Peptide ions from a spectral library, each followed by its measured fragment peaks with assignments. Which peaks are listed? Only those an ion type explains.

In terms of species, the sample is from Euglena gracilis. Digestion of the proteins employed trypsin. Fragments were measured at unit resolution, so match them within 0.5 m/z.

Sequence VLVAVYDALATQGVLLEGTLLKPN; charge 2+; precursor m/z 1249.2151
230.09 <66> "y2"
312.20 <59> "b3"
383.23 <48> "b4"
584.35 <38> "y5"
685.42 <54> "y6"
742.42 <77> "y7"
831.45 <39> "b8"
871.47 <68> "y8"
944.54 <77> "b9"
1015.58 <100> "b10"
1240.22 <55> "prec-18^2"
1253.77 <47> "y12"
1301.71 <56> "b13"
Chance of being right: 99%